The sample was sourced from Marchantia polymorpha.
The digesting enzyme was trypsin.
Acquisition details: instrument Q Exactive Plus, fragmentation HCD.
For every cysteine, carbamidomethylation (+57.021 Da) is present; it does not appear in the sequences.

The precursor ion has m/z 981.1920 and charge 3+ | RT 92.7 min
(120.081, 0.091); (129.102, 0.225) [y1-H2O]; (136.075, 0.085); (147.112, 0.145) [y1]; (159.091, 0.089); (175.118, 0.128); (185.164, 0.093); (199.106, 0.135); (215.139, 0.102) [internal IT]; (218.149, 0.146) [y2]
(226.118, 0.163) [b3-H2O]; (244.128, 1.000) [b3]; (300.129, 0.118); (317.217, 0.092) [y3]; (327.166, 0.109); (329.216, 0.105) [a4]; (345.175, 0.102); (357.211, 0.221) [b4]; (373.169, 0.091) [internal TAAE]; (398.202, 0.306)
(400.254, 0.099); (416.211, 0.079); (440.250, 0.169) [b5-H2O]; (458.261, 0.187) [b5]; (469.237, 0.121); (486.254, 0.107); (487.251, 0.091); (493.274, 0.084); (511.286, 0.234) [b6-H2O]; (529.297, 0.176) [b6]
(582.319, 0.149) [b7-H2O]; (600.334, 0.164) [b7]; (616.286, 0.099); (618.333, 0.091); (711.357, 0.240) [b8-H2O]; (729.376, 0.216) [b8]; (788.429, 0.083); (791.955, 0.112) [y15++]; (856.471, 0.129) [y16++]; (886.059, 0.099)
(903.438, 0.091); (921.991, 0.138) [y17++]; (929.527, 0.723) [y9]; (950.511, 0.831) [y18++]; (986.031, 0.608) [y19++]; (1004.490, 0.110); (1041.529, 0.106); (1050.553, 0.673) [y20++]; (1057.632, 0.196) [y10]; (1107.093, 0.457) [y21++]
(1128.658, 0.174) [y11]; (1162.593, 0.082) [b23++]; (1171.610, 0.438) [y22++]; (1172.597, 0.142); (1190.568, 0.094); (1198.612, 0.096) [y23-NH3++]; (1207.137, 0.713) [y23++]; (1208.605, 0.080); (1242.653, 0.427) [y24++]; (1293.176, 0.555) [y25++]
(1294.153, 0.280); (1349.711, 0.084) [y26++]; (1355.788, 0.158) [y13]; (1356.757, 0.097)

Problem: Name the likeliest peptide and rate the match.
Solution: SGVITAAELEAGMENLNLAKPLTTAEVAK
Chance of being right: 99%

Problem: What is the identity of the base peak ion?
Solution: m/z 244.128: b3, the first 3 residues (SGV), charge 1+.

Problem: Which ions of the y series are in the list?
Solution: y1, y2, y3, y9, y10, y11, y13, y15, y16, y17, y18, y19, y20, y21, y22, y23, y24, y25 and y26.

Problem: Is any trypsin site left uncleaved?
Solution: Missed sites: 0.